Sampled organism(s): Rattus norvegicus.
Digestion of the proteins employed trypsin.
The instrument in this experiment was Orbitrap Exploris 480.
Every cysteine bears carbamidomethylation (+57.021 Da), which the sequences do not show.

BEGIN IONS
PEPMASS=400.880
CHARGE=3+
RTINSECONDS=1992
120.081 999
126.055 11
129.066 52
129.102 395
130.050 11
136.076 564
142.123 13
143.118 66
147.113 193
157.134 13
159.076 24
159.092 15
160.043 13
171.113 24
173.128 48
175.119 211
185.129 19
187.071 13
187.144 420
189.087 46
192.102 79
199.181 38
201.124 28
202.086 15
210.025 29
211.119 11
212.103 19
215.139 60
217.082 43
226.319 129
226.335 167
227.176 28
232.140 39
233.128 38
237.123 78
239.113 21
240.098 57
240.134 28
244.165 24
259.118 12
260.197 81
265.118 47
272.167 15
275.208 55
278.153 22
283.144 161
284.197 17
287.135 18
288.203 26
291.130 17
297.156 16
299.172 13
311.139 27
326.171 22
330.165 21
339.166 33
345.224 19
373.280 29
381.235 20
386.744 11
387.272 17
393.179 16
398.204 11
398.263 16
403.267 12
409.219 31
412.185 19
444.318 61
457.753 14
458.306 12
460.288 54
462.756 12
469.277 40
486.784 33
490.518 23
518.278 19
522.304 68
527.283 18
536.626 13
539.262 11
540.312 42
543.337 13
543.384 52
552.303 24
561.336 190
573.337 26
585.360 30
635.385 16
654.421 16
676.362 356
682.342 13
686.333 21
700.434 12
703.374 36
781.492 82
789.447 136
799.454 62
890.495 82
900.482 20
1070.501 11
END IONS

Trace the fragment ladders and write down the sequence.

With a charge of 3+, the precursor at m/z 400.880 amounts to 1199.618 Da as a neutral molecule.

In the y series, reading runs from the C-terminus and begins at water plus a proton (19.018):
y1 147.113: +128.095 = K
y2 275.208: +128.095 = K
y3 403.267: +128.059 = Q
y4 460.288: +57.021 = G
y5 561.336: +101.048 = T
y6 676.362: +115.026 = D
y7 789.447: +113.085 = L/I
y8 890.495: +101.048 = T
From the last y ion up to MH+: 310.13 = a gap that could be F + Y

b ions, from the N-terminus, starting at a proton (1.007):
b2 311.139: +310.132 = a gap that could be F + Y
b3 412.185: +101.046 = T

Partial sequence: [gap 310.132]TLDTGQKK. Read L as L or I.

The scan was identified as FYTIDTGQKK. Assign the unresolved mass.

- FY: calculated 310.132, observed 310.132
Total: 1199.619 Da calculated, 1199.618 Da from the precursor.

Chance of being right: 99%
Peaks accounted for: 120.081 (imm. F), 129.102 (y1-H2O), 136.076 (imm. Y), 147.113 (y1), 159.076 (internal TG), 187.144 (internal TI-CO), 189.087 (internal DT-CO), 215.139 (internal TI), 217.082 (internal DT), 237.123 (internal YT-CO), 265.118 (internal YT), 272.167 (y5-H2O^2), 275.208 (y2), 283.144 (a2), 287.135 (internal TGQ), 311.139 (b2), 330.165 (internal TID), 403.267 (y3), 412.185 (b3), 460.288 (y4), 518.278 (y9-H2O^2), 527.283 (y9^2), 561.336 (y5), 676.362 (y6), 789.447 (y7), 890.495 (y8)